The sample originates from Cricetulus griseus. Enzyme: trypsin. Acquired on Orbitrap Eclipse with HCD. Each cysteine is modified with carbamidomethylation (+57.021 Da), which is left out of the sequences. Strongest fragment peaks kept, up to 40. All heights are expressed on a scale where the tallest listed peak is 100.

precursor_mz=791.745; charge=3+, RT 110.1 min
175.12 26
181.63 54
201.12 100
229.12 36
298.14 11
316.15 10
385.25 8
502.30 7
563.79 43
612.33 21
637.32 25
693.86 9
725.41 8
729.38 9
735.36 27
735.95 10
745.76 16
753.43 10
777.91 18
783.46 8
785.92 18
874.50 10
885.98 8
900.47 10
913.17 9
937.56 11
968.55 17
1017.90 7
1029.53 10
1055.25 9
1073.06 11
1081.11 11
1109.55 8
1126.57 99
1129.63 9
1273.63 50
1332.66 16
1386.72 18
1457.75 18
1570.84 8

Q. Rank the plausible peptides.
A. DLSSAESILALFPENFHQNLK
Confidence: 0.99

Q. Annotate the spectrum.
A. 201.12 a2, 229.12 b2, 298.14 b3-H2O, 316.15 b3, 385.25 int. SILA, 502.30 y4, 563.79 y9^2, 637.32 y10^2, 693.86 y11^2, 729.38 y12^2, 785.92 y13^2, 885.98 y15^2, 900.47 y7, 1073.06 y19^2, 1109.55 y9-NH3, 1126.57 y9, 1273.63 y10, 1386.72 y11, 1457.75 y12, 1570.84 y13

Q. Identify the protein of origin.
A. COMM domain-containing protein 9 (Commd9, A0A9J7G7B9), residues 96 to 116; it is shared, with other genes numbering 1.

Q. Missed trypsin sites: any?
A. There are none.

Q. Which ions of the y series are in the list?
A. y4, y7, y9, y10, y11, y12, y13, y15 and y19.

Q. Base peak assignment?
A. The m/z 201.12 peak is a2, meaning the first 2 residues (DL), charge 1+, minus CO.